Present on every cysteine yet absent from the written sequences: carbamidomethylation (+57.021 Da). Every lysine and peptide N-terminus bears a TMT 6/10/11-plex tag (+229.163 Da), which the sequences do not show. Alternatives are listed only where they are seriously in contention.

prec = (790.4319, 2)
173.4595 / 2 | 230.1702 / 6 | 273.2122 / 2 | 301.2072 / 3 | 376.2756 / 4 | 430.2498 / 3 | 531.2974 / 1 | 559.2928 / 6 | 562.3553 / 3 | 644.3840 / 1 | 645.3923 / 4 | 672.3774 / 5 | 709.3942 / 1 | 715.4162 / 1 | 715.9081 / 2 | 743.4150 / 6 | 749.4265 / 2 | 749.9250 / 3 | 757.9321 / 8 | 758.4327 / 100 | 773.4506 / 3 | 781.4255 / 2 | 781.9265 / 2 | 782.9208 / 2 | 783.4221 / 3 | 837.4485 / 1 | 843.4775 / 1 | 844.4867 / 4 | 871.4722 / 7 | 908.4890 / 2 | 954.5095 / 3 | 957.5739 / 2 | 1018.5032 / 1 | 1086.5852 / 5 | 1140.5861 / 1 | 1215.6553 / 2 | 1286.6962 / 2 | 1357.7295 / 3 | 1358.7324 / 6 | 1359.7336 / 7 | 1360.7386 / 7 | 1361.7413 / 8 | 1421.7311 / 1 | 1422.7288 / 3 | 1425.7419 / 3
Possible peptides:
  AEELAQM[+15.9949]WK | confident, 99%
Mods: oxidation on M7 | Theoretical neutral mass: 1578.8482 Da | Mass error: +0.7 ppm | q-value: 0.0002 | Residues the ladder does not order: none
Fragment assignments: 376.2756 is y1+; 562.3553 is y2+; 709.3942 is y3+; 837.4485 is y4+; 908.4890 is y5+; 301.2072 is b1+; 430.2498 is b2+; 559.2928 is b3+; 672.3774 is b4+; 743.4150 is b5+; 871.4722 is b6+; 1018.5032 is b7+; 645.3923 is y3-CH4SO+; 773.4506 is y4-CH4SO+; 844.4867 is y5-CH4SO+; 957.5739 is y6-CH4SO+; 1215.6553 is y8-CH4SO+; 954.5095 is b7-CH4SO+; 1140.5861 is b8-CH4SO+; 273.2122 is a1+; 531.2974 is a3+; 644.3840 is a4+; 715.4162 is a5+; 843.4775 is a6+; 758.4327 is precursor-CH4SO++; 781.4255 is precursor-H2O++; 230.1702 is intact tag; 781.9265 is precursor-H2O++ 13C

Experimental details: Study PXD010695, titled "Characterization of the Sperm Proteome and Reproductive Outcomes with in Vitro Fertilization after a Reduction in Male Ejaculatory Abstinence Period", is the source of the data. Sample organism: Homo sapiens. Sample details: material: sperm from semen; clinical group: normal. The sample was digested using trypsin. The peptide ions were fragmented by HCD; the mass spectrometer was Orbitrap Fusion.